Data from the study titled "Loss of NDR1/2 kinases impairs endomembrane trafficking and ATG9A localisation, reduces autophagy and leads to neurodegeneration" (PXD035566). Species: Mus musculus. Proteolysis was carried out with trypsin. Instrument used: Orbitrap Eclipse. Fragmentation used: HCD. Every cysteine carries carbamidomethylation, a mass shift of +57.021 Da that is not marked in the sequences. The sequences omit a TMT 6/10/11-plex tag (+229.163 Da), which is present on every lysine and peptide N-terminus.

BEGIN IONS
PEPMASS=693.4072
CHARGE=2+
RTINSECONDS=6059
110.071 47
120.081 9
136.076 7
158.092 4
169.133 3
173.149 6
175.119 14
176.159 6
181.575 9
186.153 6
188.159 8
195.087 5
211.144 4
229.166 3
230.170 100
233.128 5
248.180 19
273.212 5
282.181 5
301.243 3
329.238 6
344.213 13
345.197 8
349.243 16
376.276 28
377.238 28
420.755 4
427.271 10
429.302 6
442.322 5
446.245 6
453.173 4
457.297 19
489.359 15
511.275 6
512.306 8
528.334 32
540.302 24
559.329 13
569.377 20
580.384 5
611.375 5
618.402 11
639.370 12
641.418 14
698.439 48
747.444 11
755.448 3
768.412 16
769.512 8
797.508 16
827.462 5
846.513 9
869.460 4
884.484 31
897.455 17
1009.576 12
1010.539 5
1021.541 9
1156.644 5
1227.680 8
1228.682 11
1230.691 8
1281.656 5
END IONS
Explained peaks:
  120.081 imm F
  136.076 imm Y
  230.170 intact tag
  349.243 a(1)
  376.276 y(1)
  377.238 b(1)
  489.359 y(2)
  512.306 a(2)
  540.302 b(2)
  611.375 a(3)
  618.402 y(3)
  639.370 b(3)
  747.444 y(4)
  768.412 b(4)
  846.513 y(5)
  869.460 a(5)
  897.455 b(5)
  1009.576 y(6)
  1010.539 b(6)
Suggested sequence: FYVEELK, probability 99%
Formula: C61[13C]8H106N10[15N]2O17
Theoretical neutral mass: 1384.8008 Da
Share of listed intensity explained: 41%
Backbone bonds with an ion: 6 of 6
Protein: Pre-mRNA-processing factor 40 homolog B (Prpf40b, Q80W14)
Protein positions: 546-552
Probably co-isolated: NLALGVPYHGEEPLALR [z=3] - y(1) 175.119, b(2) 457.297, b(3) 528.334, y(5) 569.377, b(4) 641.418, b(5) 698.439, b(6) 797.508, y(7) 827.462, y(8) 884.484, y(9) 1021.541, y(11) 1281.656